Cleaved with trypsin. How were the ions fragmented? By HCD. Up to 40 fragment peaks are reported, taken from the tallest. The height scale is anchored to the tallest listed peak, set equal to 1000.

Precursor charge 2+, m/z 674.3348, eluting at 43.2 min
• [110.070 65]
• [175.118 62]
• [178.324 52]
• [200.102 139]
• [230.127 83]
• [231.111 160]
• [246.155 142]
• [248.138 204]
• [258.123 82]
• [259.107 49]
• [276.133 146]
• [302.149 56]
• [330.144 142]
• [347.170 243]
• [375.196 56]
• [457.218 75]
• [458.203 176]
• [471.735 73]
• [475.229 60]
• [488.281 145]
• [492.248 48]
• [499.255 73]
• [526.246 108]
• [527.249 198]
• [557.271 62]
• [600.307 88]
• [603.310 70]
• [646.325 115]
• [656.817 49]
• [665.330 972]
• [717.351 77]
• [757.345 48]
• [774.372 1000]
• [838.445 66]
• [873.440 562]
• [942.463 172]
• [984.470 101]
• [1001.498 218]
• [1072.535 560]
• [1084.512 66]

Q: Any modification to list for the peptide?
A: No reportable modification.

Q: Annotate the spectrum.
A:
  175.118 y1
  200.102 int AQ
  246.155 y2
  248.138 a2
  258.123 b2-H2O
  259.107 b2-NH3
  276.133 b2
  330.144 b3-NH3
  347.170 b3
  375.196 y3
  457.218 b4-H2O
  458.203 b4-NH3
  475.229 b4
  488.281 y4
  492.248 y9-H2O 2+
  557.271 b5-NH3
  603.310 y5
  665.330 precursor-H2O 2+
  717.351 y6
  757.345 y7-NH3
  774.372 y7
  873.440 y8
  984.470 y9-NH3
  1001.498 y9
  1072.535 y10
  1084.512 b10-H2O

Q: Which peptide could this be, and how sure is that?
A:
1. QFAQVGNDLEAR 99%

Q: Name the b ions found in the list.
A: b2, b3 and b4.